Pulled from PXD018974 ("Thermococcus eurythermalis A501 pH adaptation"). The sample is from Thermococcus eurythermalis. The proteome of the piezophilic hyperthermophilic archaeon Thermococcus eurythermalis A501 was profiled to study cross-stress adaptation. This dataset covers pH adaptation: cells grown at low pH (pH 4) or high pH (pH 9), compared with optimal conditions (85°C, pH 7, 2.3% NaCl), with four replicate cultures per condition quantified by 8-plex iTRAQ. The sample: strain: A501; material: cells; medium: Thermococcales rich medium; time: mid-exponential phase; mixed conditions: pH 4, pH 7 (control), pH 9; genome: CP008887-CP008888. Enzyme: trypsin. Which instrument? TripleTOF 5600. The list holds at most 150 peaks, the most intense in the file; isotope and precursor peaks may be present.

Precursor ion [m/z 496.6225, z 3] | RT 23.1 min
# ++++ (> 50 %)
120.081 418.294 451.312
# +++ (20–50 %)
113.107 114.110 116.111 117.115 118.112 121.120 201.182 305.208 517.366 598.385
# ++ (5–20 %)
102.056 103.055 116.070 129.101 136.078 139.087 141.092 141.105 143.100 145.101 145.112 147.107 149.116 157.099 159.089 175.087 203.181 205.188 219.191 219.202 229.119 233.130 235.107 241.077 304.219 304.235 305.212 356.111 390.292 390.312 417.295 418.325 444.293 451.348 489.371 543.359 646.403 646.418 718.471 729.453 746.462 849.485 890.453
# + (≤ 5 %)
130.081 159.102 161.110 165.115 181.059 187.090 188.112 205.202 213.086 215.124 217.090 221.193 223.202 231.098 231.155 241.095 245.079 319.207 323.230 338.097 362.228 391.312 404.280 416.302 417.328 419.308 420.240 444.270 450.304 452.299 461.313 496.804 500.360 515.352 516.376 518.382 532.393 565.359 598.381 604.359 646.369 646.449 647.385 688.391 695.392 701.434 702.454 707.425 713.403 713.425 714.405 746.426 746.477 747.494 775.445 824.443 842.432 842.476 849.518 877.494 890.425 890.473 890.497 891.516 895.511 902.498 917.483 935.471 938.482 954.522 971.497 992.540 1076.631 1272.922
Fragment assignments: 451.312 y1 +K[iTRAQ8plex]; 598.385 y2 +F; 713.403 y3 +D; 971.497 y5 +EE; 418.294 b1 +[iTRAQ8plex]-I; 517.366 b2 +V; 646.403 b3 +E; 775.445 b4 +E; 890.473 b5 +D; 695.392 y3-H2O; 824.443 y4-H2O; 390.292 a1; 489.371 a2; 102.056 imm E; 305.212 intact tag; 113.107 reporter; 114.110 reporter; 116.111 reporter; 117.115 reporter; 118.112 reporter; 121.120 reporter; 714.405 y3 M+1
First choice: [iTRAQ8plex]-IVEEDFK[iTRAQ8plex]
Assignment confidence: 0.99
Runners-up: none close
PTMs: an iTRAQ 8-plex tag on the N-terminus and an iTRAQ 8-plex tag on K7
Chemical formula: C54[13C]14H110N14[15N]2O20
Monoisotopic mass: 1486.8493 Da
Error: -2.4 ppm
Intensity explained: 44%
Bond coverage: 6 of 6
Source protein: Indolepyruvate ferredoxin oxidoreductase subunit beta (TEU_00510, A0A097QR35)
Location: 121-127
Taxon: Thermococcus eurythermalis
Order not shown by the fragments: none